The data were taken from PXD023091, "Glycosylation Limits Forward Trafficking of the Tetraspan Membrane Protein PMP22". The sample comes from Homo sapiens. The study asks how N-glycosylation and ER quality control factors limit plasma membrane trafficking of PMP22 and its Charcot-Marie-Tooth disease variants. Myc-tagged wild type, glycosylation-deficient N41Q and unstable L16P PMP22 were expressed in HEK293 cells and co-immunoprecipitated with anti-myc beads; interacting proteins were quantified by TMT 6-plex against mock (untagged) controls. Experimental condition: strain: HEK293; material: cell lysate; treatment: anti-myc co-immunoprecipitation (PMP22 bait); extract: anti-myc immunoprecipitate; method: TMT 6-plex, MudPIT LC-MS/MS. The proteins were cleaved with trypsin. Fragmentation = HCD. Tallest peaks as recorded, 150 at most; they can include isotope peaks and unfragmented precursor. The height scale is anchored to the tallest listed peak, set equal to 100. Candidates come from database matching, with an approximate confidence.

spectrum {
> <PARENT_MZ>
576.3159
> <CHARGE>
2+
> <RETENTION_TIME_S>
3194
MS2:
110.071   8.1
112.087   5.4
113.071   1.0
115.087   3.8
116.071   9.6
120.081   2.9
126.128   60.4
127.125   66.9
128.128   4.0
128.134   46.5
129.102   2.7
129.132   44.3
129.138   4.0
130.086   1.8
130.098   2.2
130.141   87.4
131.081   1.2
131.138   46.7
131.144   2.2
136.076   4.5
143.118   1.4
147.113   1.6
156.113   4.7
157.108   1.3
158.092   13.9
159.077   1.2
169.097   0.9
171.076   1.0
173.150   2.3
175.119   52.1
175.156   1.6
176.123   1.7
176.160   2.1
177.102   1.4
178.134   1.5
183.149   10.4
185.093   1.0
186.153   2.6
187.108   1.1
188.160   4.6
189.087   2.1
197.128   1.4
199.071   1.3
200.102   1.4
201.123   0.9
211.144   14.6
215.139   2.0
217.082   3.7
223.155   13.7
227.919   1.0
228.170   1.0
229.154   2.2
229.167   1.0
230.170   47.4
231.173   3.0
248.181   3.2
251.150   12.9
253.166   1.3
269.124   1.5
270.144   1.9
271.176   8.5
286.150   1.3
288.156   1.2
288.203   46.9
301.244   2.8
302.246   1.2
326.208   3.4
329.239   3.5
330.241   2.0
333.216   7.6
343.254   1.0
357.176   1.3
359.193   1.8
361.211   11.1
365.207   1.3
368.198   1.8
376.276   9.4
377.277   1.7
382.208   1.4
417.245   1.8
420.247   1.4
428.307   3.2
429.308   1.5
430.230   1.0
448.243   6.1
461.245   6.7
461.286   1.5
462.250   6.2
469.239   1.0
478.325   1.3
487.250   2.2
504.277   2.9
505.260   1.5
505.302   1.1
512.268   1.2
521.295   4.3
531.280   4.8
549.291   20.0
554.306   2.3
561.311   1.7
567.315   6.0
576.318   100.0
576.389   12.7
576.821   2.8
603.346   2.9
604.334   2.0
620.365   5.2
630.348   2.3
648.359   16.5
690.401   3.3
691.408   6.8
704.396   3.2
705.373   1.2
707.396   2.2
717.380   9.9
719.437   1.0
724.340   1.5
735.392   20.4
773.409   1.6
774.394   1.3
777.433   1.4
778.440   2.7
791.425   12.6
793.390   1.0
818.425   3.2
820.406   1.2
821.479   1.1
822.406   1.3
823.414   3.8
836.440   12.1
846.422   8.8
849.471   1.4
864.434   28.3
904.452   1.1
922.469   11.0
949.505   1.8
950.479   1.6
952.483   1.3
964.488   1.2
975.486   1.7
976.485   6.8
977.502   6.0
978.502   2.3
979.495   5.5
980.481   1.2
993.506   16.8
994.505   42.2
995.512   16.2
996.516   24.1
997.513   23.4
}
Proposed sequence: [TMT6plex]-MSTVSELR
P(correct): 99%
Modifications: a TMT 6/10/11-plex tag on the N-terminus
Chemical formula: C45[13C]4H87N12[15N]O16S
Precursor mass error: -4.0 ppm
Order not fixed by the main ion series: none
Explained peaks:
| m/z | ion |
|---|---|
| 576.318 | p++ |
| 130.141 | tag reporter |
| 127.125 | tag reporter |
| 126.128 | tag reporter |
| 175.119 | y1 |
| 230.170 | whole tag |
| 288.203 | y2 |
| 131.138 | tag reporter |
| 128.134 | tag reporter |
| 129.132 | tag reporter |
| 864.434 | b6 |
| 735.392 | b5 |
| 549.291 | b3 |
| 648.359 | b4 |
| 158.092 | y1-NH3 |
| 791.425 | y7 |
| 836.440 | a6 |
| 361.211 | b1 |
| 717.380 | b5-H2O |
| 846.422 | b6-H2O |
| 271.176 | y2-NH3 |
| 333.216 | a1 |
| 448.243 | b2 |
| 567.315 | p-H2O++ |
| 112.087 | imm(R-NH3) |
| 620.365 | a4 |
| 531.280 | b3-H2O |
| 521.295 | a3 |
| 128.128 | tag reporter |
| 129.138 | tag reporter |
| 217.082 | SE internal |
| 704.396 | y6 |
| 231.173 | whole tag isotope |
| 504.277 | y4 |
| 603.346 | y5 |
| 576.821 | p++ isotope |
| 630.348 | b4-H2O |
| 707.396 | a5 |
| 487.250 | y4-NH3 |
| 131.144 | tag reporter |
| 189.087 | ST internal |
| 270.144 | STV-H2O internal |
| 417.245 | y3 |
| 176.123 | y1 isotope |
| 773.409 | y7-H2O |
| 420.247 | a2 |
| 199.071 | SE-H2O internal |
| 774.394 | y7-NH3 |
| 157.108 | y1-H2O |
| 288.156 | STV internal |
| 187.108 | VS internal |
| 171.076 | ST-H2O internal |
| 430.230 | b2-H2O |
| 201.123 | TV internal |
| 169.097 | VS-H2O internal |